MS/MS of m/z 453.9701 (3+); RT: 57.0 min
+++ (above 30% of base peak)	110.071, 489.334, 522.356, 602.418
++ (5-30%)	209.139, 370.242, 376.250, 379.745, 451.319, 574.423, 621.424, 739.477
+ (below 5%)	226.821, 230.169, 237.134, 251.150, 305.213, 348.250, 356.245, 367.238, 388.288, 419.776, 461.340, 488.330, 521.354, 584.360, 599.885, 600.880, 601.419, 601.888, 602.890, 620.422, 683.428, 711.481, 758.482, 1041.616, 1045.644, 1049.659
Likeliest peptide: [TMTpro]-ALLHVAK[TMTpro] (prob. 0.99)
Formula: C51[13C]14H112N12[15N]4O14 | Calculated mass: 1358.8895 Da | Error: -0.8 ppm | Matched intensity: 90% | Backbone bonds with an ion: 6 of 6 | Order not fixed by the main ion series: none
Peak labels:
| m/z | ion |
|---|---|
| 602.42 | b3 |
| 110.07 | Imm-H |
| 522.36 | y2 |
| 489.33 | b2 |
| 621.42 | y3 |
| 370.24 | b4²⁺ |
| 451.32 | y1 |
| 376.25 | b1 |
| 574.42 | a3 |
| 739.48 | b4 |
| 379.75 | y4²⁺ |
| 209.14 | HV-CO internal |
| 758.48 | y4 |
| 461.34 | a2 |
| 305.21 | intact tag |
| 237.13 | HV internal |
| 711.48 | a4 |
| 419.78 | b5²⁺ |
| 251.15 | LH internal |

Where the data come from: Proteins were proteolysed with trypsin. The mass spectrometer was Orbitrap Fusion Lumos.